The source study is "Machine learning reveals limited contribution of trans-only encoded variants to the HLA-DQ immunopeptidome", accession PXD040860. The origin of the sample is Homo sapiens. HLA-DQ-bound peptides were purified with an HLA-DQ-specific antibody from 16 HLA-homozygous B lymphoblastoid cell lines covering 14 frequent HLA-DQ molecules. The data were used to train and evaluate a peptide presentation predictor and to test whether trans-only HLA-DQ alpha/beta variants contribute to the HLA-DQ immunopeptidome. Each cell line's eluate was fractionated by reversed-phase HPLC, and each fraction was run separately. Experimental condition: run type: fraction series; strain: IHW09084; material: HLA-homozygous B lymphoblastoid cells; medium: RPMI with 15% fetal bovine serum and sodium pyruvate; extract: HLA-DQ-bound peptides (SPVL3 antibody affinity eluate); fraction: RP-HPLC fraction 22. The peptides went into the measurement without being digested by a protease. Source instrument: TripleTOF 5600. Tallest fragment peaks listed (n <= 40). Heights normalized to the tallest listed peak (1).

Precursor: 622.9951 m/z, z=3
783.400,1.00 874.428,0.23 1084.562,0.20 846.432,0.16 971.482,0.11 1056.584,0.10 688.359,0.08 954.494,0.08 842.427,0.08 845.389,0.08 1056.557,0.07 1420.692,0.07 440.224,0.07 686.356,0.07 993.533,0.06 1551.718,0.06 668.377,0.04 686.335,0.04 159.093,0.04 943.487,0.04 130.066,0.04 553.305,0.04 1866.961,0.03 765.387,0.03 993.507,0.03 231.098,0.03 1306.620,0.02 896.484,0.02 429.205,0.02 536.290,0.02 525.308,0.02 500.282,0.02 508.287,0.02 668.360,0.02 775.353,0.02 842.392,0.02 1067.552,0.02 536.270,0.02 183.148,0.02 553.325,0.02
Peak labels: 159.093 immonium W, 231.098 y2, 429.205 b7-NH3++, 440.224 y8-NH3++, 500.282 y4, 553.305 internal-PGERI, 686.356 y6, 688.359 b6, 765.387 y7-H2O, 783.400 y7, 846.432 a7, 874.428 b7, 896.484 y8, 943.487 a8, 971.482 b8, 993.533 y9, 1067.552 b9-NH3, 1084.562 b9, 1866.961 parent
Proposed sequence: VFRNGNWPIPGERIPD
Assignment confidence: 90%
Elemental formula: C85H127N25O23
Mass error: +5.2 ppm
Bond coverage: 7 of 15
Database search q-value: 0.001
Organism: Homo sapiens
Neutral mass: 1865.963 Da